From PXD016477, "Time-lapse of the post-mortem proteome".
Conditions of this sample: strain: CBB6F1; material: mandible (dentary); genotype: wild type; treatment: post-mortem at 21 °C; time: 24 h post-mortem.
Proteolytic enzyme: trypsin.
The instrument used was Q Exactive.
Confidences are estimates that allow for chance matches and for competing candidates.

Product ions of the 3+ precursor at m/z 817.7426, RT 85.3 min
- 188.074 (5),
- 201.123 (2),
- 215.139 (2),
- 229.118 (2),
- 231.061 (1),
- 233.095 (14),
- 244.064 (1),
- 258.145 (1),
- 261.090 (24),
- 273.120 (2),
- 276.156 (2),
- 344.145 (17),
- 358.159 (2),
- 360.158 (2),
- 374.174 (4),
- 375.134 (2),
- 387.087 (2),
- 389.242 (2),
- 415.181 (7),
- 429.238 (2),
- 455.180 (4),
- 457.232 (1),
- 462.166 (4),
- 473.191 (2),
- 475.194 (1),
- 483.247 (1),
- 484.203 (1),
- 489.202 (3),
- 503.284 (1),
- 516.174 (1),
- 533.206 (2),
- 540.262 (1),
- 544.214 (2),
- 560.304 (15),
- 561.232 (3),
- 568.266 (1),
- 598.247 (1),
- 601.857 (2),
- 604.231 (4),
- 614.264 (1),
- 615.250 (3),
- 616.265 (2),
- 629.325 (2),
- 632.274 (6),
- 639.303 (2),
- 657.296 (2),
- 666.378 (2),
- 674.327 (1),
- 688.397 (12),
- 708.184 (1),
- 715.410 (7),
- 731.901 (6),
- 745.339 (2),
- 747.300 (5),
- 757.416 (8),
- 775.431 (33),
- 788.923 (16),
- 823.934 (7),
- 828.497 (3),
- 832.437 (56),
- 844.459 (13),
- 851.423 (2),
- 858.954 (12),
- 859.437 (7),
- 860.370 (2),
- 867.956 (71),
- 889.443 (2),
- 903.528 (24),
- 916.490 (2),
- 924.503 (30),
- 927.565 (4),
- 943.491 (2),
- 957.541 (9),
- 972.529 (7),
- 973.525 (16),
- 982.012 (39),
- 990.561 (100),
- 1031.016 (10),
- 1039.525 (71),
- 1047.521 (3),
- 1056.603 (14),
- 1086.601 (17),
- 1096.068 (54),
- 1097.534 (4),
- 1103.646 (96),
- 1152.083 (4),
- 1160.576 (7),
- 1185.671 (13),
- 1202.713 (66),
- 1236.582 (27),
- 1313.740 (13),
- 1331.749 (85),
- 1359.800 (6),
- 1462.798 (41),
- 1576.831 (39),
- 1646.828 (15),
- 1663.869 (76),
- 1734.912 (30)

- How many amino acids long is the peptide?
  22 residues long.

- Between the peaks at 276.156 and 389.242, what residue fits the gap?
  The two peaks differ by 113.086; this matches leucine or isoleucine (L/I), residue mass 113.084.

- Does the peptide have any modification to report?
  No modification to report.

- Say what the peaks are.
  y2 276.156, y3 389.242, y4 503.284, y5 560.304, y6 688.397, y7 775.431, y8 903.528, y9 990.561, y10 1103.646, y11 1202.713, y11²⁺ 601.857, y12 1331.749, y12²⁺ 666.378, y13 1462.798, y13²⁺ 731.901, y14 1576.831, y14²⁺ 788.923, y15 1663.869, y15²⁺ 832.437, y16 1734.912, y16²⁺ 867.956, y17²⁺ 924.503, y18²⁺ 982.012, y19²⁺ 1039.525, y20²⁺ 1096.068, y21²⁺ 1160.576, b2 261.090, b3 374.174, b4 489.202, b5 604.231, y2-H2O 258.145, y7-H2O 757.416, y9-NH3 973.525, y11-NH3 1185.671, y12-H2O 1313.740, y15-NH3 1646.828, y15-NH3²⁺ 823.934, y16-H2O²⁺ 858.954, y16-NH3²⁺ 859.437, y19-NH3²⁺ 1031.016, y21-NH3²⁺ 1152.083, a2 233.095, int IS 201.123, int ID 229.118, int DD 231.061, int ASN 273.120, int IDD 344.145, int EID 358.159, int MEV 360.158, int NME 375.134, int DDLA 415.181, int EVIS 429.238, int IDDL 457.232, int SNME 462.166, int EIDD 473.191

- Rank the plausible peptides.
  MEIDDLASNMEVISKSKGNLEK
Assignment confidence: secure, 99%

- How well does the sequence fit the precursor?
  The m/z calculates to 817.7417, so the error is +1.1 ppm.